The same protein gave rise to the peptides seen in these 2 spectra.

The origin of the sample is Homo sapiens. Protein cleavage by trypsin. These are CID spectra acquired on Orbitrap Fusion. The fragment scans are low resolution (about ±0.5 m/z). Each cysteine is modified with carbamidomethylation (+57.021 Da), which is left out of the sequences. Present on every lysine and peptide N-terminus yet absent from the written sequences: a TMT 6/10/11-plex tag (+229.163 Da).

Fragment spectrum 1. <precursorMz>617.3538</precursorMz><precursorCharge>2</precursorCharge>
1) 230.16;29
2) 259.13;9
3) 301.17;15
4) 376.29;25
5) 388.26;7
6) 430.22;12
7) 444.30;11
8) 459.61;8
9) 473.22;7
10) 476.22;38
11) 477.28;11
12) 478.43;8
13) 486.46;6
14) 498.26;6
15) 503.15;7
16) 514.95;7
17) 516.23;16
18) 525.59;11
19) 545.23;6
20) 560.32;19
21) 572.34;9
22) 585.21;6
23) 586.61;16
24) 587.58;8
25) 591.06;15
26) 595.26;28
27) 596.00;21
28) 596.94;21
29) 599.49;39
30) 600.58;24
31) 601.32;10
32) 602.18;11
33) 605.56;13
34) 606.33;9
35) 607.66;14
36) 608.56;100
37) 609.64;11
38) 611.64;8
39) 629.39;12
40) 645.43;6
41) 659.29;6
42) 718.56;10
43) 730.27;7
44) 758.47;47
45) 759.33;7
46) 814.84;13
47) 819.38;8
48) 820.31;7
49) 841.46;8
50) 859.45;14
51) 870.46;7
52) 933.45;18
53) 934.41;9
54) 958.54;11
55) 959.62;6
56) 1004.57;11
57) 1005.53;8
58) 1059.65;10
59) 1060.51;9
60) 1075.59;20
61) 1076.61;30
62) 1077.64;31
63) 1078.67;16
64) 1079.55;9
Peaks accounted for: 476.22 -> y4, 933.45 -> y8, 301.17 -> b1, 388.26 -> b2, 516.23 -> b3, 629.39 -> b4, 758.47 -> b5, 859.45 -> b6, 958.54 -> b7, 1059.65 -> b8, 259.13 -> y2-NH3, 498.26 -> b3-H2O, 841.46 -> b6-H2O, 601.32 -> a4, 608.56 -> precursor-H2O++, 477.28 -> y4 M+1, 759.33 -> b5 M+1, 934.41 -> y8 M+1, 959.62 -> b7 M+1
Peptide matches:
1. ASQLETVTR - 0.99

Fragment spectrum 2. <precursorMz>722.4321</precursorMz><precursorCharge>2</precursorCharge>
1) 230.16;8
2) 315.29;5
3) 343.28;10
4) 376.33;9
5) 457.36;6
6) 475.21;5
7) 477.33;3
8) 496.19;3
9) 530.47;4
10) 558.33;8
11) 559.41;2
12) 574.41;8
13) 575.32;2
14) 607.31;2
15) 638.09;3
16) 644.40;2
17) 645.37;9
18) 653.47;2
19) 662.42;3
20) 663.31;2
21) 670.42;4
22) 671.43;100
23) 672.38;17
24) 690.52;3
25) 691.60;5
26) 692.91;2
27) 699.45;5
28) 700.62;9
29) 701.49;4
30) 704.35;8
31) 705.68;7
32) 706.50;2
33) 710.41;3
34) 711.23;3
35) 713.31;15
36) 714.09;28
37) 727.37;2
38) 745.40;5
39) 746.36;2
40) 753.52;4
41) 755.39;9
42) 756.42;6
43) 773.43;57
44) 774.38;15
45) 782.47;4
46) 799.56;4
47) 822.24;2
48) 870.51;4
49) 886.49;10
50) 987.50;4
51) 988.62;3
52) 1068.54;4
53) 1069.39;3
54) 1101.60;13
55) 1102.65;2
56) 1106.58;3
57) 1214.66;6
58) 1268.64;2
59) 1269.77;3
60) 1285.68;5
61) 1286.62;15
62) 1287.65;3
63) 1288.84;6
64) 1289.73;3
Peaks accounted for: 376.33 -> y1, 477.33 -> y2, 574.41 -> y3, 671.43 -> y4, 799.56 -> y5, 886.49 -> y6, 987.50 -> y7, 1101.60 -> y8, 343.28 -> b1, 457.36 -> b2, 558.33 -> b3, 645.37 -> b4, 773.43 -> b5, 870.51 -> b6, 1068.54 -> b8, 653.47 -> y4-H2O, 782.47 -> y5-NH3, 755.39 -> b5-H2O, 315.29 -> a1, 530.47 -> a3, 745.40 -> a5, 713.31 -> precursor-H2O++, 559.41 -> b3 M+1, 575.32 -> y3 M+1, 672.38 -> y4 M+1, 774.38 -> b5 M+1, 988.62 -> y7 M+1, 1069.39 -> b8 M+1, 1102.65 -> y8 M+1
Peptide matches:
1. INTSQPPTK - 0.99

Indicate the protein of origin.
Pecanex-like protein 1 (PCNX1, Q96RV3).